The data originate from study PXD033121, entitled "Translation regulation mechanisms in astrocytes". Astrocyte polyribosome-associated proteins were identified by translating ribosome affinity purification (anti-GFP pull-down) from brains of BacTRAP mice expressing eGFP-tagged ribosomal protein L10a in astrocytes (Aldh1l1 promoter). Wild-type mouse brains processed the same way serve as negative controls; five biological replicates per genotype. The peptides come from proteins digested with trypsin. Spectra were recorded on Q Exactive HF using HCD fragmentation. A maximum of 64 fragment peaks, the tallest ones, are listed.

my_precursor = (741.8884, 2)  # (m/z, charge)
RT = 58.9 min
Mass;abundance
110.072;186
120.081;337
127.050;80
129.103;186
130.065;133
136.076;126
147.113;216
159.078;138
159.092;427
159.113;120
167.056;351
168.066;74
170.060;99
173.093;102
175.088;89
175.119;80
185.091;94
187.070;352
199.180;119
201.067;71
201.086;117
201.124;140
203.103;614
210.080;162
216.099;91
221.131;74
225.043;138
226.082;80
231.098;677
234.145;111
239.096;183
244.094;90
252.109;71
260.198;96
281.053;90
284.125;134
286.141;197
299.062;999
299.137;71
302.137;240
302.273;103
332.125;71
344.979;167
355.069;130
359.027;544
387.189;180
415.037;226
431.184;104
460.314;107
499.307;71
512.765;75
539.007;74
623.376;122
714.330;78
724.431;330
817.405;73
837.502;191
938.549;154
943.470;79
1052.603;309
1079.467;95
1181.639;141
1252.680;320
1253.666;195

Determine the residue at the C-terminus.
K (lysine).

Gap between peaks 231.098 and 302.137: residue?
Difference 71.039, in line with alanine (A) (residue mass 71.037).

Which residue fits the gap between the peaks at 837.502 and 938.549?
With a residue mass of 101.048, threonine (T) matches the gap of 101.047.

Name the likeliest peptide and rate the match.
TEAENTITYSLLK
Probability: 99%
Other contenders: none in contention

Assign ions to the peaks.
147.113 y1, 260.198 y2, 460.314 y4, 623.376 y5, 724.431 y6, 837.502 y7, 938.549 y8, 1052.603 y9, 1181.639 y10, 1252.680 y11, 231.098 b2, 302.137 b3, 431.184 b4, 129.103 y1-H2O, 284.125 b3-H2O, 203.103 a2, 136.076 immonium Y

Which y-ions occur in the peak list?
y1, y2, y4, y5, y6, y7, y8, y9, y10 and y11.

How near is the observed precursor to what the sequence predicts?
Calc. m/z 741.8879, error +0.6 ppm.

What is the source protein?
Low affinity immunoglobulin gamma Fc region receptor II (Fcgr2, P08101), residues 301 to 313; number of other genes with the same peptide: 1.

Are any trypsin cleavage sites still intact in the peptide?
Count: 0.